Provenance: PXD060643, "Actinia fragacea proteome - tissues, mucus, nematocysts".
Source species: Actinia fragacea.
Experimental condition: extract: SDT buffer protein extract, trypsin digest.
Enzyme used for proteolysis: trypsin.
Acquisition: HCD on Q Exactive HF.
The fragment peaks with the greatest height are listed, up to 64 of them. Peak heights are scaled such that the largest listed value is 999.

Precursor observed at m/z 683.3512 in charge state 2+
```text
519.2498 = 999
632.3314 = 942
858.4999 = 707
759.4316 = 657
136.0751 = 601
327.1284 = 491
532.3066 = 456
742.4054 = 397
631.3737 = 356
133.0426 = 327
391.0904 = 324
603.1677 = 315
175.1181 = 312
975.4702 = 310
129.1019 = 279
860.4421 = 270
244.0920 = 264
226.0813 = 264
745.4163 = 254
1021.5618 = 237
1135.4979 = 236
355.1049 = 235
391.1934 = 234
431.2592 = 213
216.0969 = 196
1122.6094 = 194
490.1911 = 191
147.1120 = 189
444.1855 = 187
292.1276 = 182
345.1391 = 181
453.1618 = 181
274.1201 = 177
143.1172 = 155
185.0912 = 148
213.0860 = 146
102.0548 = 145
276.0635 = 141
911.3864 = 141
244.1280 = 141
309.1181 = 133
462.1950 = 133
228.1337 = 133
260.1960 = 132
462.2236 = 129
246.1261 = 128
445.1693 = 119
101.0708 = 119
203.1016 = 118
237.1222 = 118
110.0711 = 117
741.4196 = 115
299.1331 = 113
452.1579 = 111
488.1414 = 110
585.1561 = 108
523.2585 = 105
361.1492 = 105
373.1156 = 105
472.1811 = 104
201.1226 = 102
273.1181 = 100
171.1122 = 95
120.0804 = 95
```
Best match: ENTYVQVTGNLK (firm, 99%)
Mods: none; Molecular formula: C59H96N16O21; Monoisotopic mass: 1364.6936 Da; Error: -4.2 ppm; Protein: Replication protein A 32 kDa subunit-like (LOC116303746, A0A6P8ISI1); Location: 133-144; Neutral mass: 1364.688 Da
Fragment annotation:
101.0708  Q immonium
102.0548  a1+
129.1019  y1-H2O+
136.0751  Y immonium
147.1120  y1+
216.0969  a2+
226.0813  b2-H2O+
244.0920  b2+
260.1960  y2+
273.1181  TGN internal
327.1284  b3-H2O+
345.1391  b3+
391.1934  YVQ internal
431.2592  y4+
490.1911  b4-H2O+
532.3066  y5+
631.3737  y6+
741.4196  y7-H2O+
742.4054  y7-NH3+
759.4316  y7+
858.4999  y8+
1021.5618  y9+
1122.6094  y10+